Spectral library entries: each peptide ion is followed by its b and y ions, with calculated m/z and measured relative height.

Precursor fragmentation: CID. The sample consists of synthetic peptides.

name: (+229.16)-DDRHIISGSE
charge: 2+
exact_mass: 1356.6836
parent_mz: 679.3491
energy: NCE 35
mass_to_charge: [235.0925,292.1139,345.1971,379.1460,433.7377,460.2241,490.2798,492.2300,507.2542,533.7958,562.3065,605.3141,605.8225,616.3252,742.3730,753.3841,866.4682,898.4741,979.5522,1013.5010]
ab: [2,1,100,4,44,65,38,6,4,18,16,7,45,22,14,6,12,58,6,74]
label: ["y(2)","y(3)","b(1)","y(4)","b(5)++","b(2)","b(6)++","y(5)","y(9)++","b(7)++","b(8)++","y(6)","b(9)++","b(3)","y(7)","b(4)","b(5)","y(8)","b(6)","y(9)"]

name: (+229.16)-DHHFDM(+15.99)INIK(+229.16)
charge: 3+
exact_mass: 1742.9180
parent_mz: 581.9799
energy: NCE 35
mass_to_charge: [310.1611,345.1971,376.2757,383.6953,432.2647,441.2088,482.2561,489.3598,514.7265,563.3124,571.2686,603.4027,619.3150,628.2900,631.8419,684.8320,700.3713,716.4868,766.3834,863.5222,881.4103,978.5491,1125.6176]
ab: [17,61,89,15,24,70,48,39,100,20,70,93,46,72,22,39,74,37,7,17,6,17,6]
label: ["b(3)++","b(1)","y(1)","b(4)++","y(5)++","b(5)++","b(2)","y(2)","b(6)++","y(7)++","b(7)++","y(3)","b(3)","b(8)++","y(8)++","b(9)++","y(9)++","y(4)","b(4)","y(5)","b(5)","y(6)","y(7)"]

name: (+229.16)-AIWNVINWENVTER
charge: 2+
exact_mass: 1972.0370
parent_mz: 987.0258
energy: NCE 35
mass_to_charge: [301.2073,304.1616,405.2092,414.2914,504.2776,600.3707,618.3206,687.3441,714.4136,747.3632,813.4821,926.5661,933.4424,1040.6090,1047.4854,1160.5695,1226.6884,1259.6378,1355.7310,1373.6808,1469.7739,1559.7601,1568.8423,1669.8900,1672.8442,1798.9325]
ab: [30,1,9,59,5,35,50,1,84,22,92,69,37,44,78,92,21,39,40,70,11,100,18,4,43,20]
label: ["b(1)","y(2)","y(3)","b(2)","y(4)","b(3)","y(5)","y(11)++","b(4)","y(6)","b(5)","b(6)","y(7)","b(7)","y(8)","y(9)","b(8)","y(10)","b(9)","y(11)","b(10)","y(12)","b(11)","b(12)","y(13)","b(13)"]